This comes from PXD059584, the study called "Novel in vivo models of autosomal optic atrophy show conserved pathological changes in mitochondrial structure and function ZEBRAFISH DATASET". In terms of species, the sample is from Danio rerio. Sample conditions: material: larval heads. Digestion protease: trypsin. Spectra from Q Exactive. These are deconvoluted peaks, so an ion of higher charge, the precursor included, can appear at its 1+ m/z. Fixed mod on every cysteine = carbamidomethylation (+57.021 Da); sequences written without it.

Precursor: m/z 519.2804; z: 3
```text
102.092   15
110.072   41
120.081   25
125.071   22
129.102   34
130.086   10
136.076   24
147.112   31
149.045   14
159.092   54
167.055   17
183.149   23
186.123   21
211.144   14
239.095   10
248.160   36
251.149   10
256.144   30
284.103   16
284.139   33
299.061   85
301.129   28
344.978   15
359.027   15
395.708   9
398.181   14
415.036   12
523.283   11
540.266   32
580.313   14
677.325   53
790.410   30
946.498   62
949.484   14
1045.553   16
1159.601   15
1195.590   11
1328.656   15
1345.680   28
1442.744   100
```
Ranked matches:
- LPWNVGVLHYETK, 99%
Molecular formula: C74H110N18O19
Intensity explained: 72%
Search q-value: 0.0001
Source protein: Complement component C9 (c9, B8A565)
Measured neutral mass: 1554.819 Da
Stretches of unproven order: G6-V7, Y10-E11
Assigned peaks: {"immonium H": 110.07, "y1-H2O": 129.10, "y1-NH3": 130.09, "immonium Y": 136.08, "y1": 147.11, "immonium W": 159.09, "a2": 183.15, "b2": 211.14, "y2": 248.16, "int. LH": 251.15, "int. PW-CO": 256.14, "int. PW": 284.14, "int. WN": 301.13, "y6²⁺": 395.71, "int. PWN": 398.18, "y9²⁺": 523.28, "y4": 540.27, "y10²⁺": 580.31, "y5": 677.33, "y6": 790.41, "y8": 946.50, "y9": 1045.55, "y10": 1159.60, "y11-NH3": 1328.66, "y11": 1345.68, "y12": 1442.74}